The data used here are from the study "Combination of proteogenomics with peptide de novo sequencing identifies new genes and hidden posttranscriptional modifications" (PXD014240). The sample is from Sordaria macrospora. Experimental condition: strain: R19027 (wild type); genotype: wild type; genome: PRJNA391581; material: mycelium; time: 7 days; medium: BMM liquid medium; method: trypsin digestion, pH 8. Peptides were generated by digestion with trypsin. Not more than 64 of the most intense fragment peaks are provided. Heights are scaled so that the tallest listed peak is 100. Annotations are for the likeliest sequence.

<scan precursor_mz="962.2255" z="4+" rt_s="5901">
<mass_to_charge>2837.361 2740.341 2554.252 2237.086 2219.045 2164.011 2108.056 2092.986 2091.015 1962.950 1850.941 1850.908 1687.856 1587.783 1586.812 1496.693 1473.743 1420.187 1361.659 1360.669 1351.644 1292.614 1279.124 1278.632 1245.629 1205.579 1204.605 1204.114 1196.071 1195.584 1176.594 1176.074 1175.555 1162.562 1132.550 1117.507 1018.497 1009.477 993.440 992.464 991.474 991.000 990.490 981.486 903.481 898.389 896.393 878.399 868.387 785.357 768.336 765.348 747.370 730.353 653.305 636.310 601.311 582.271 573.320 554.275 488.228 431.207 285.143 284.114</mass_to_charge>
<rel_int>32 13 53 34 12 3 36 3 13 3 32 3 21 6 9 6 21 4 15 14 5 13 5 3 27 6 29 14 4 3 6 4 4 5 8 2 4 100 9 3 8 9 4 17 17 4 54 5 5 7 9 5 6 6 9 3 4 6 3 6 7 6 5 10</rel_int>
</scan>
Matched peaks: 747.370 -> y6; 903.481 -> y7; 1018.497 -> y8; 1132.550 -> y9; 1245.629 -> y10; 1360.669 -> y11; 1473.743 -> y12; 1586.812 -> y13; 1687.856 -> y14; 1850.941 -> y15; 990.490 -> y16++; 2108.056 -> y17; 2237.086 -> y18; 1204.114 -> y20++; 2554.252 -> y21; 2740.341 -> y22; 2837.361 -> y23; 582.271 -> b5; 653.305 -> b6; 768.336 -> b7; 896.393 -> b8; 1009.477 -> b9; 1292.614 -> b11; 1496.693 -> b13; 730.353 -> y6-NH3; 1962.950 -> y16-NH3; 981.486 -> y16-H2O++; 2091.015 -> y17-NH3; 2219.045 -> y18-H2O; 1195.584 -> y20-NH3++; 1361.659 -> y22-H2O++; 878.399 -> b8-H2O; 991.474 -> b9-H2O; 992.464 -> b9-NH3; 554.275 -> a5; 431.207 -> internal PWF; 488.228 -> internal PWFG; 601.311 -> internal PWFGL; 1204.605 -> y20++ M+1
Assignment: LMEAHADQIPWFGLEQEYTLLDLNDRPYGWPK
ID confidence: confident, 99%
Calculated mass: 3844.8559 Da; Precursor error: +4.4 ppm; Explained intensity: 85%; Protein: Glutamine synthetase (SMACR_06609, A0A8S8ZPY6); Protein positions: 121-152; Measured neutral mass: 3844.873 Da